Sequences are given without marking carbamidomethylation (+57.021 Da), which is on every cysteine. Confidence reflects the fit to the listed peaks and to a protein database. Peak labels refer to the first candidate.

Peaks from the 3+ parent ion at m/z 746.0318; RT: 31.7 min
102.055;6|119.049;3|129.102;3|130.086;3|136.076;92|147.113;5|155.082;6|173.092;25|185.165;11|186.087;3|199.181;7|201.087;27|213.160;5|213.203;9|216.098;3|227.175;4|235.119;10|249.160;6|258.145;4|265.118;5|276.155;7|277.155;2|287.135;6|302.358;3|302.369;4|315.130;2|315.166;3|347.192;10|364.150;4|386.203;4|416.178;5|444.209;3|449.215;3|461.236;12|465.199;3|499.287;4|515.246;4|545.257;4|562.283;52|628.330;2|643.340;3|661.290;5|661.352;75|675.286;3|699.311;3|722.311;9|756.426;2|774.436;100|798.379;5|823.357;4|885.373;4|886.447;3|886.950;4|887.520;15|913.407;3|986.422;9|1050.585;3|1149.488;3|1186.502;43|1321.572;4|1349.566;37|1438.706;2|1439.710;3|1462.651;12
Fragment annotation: y1+ +K = 147.113, y2+ +E = 276.155, y3+ +A = 347.192, y4+ +N = 461.236, y5+ +T = 562.283, y6+ +V = 661.352, y7+ +I = 774.436, y8+ +I = 887.520, y9+ +Y = 1050.585, y13+ = 1438.706, y16++ +PHV = 886.447, b2+ +AE = 201.087, b3+ +Y = 364.150, b4+ +T = 465.199, b6+ +PH = 699.311, b7+ +V = 798.379, b8+ +D = 913.407, b11+ +TGD = 1186.502, b12+ +Y = 1349.566, b12++ = 675.286, b13+ +I = 1462.651, y1-H2O+ = 129.102, y1-NH3+ = 130.086, y2-H2O+ = 258.145, y4-NH3+ = 444.209, y5-NH3+ = 545.257, y6-H2O+ = 643.340, y7-H2O+ = 756.426, a2+ = 173.092, a12+ = 1321.572, internal IV-CO = 185.165, internal NA = 186.087, internal II-CO = 199.181, internal IV = 213.160, internal TN = 216.098, internal II = 227.175, internal PH = 235.119, internal YI-CO = 249.160, internal YT = 265.118, internal YI = 277.155, internal TNA = 287.135, internal NAE = 315.130, internal VTN = 315.166, internal VTNA = 386.203, internal TNAE = 416.178, internal PHVD = 449.215, immonium E = 102.055, immonium Y = 136.076, y16++ iso1 = 886.950, y13+ iso1 = 1439.710
Peptide call: AEYTPHVDTGDYIIVTNAEK
Estimated confidence: almost certain
Alternative assignments: nothing close
Bonds covered: 15 of 19
Protein match: Large ribosomal subunit protein uL13 (rplM, Q5ZS12)
Measured neutral mass: 2235.074 Da

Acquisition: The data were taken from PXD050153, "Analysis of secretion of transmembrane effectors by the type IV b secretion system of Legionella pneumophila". Biological source: Legionella pneumophila. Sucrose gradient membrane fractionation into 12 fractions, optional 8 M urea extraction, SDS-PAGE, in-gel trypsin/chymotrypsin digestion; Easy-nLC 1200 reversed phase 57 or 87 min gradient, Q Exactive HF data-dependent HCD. enzyme=trypsin. Which fragmentation method? HCD.